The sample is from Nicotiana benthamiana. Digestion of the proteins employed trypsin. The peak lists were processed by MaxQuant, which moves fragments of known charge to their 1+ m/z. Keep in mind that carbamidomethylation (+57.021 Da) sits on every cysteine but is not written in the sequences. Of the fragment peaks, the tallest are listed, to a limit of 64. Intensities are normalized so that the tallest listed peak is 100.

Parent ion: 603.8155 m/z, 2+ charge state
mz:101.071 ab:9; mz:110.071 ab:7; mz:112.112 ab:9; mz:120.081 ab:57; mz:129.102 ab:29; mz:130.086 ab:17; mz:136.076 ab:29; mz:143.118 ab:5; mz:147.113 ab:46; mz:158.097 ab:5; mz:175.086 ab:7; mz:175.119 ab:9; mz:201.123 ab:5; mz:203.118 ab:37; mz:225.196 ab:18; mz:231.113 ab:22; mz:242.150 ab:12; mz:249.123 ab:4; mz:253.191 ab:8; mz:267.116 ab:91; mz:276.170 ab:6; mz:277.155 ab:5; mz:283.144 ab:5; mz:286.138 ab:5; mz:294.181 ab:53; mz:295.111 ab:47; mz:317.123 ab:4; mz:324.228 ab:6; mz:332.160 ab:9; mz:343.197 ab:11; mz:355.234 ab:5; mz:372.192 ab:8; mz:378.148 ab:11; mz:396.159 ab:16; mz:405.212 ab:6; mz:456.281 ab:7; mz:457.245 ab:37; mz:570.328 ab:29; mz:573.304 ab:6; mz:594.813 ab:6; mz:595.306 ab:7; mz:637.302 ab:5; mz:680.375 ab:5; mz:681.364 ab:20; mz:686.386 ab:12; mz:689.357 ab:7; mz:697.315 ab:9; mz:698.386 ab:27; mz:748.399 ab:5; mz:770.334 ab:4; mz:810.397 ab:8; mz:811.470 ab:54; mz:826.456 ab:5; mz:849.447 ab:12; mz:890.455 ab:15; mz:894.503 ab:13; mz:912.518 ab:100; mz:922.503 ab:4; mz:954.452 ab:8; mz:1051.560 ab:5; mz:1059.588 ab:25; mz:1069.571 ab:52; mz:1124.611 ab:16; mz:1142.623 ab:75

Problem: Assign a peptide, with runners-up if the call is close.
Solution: M[Oxidation]FTLQLYFK - firm, 99%

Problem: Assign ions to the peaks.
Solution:
  147.113 y1
  294.181 y2
  457.245 y3
  570.328 y4
  698.386 y5
  811.470 y6
  912.518 y7
  1059.588 y8
  295.111 b2
  396.159 b3
  637.302 b5
  129.102 y1-18
  130.086 y1-17
  276.170 y2-18
  277.155 y2-17
  681.364 y5-17
  894.503 y7-18
  231.113 b2-64
  332.160 b3-64
  378.148 b3-18
  573.304 b5-64
  686.386 b6-64
  849.447 b7-64
  267.116 a2
  594.813 p-18^2
  595.306 p-17^2
  242.150 internal-LQ
  249.123 internal-FT
  343.197 internal-TLQ
  355.234 internal-LQL
  405.212 internal-QLY
  456.281 internal-TLQL
  101.071 Imm-Q
  120.081 Imm-F
  136.076 Imm-Y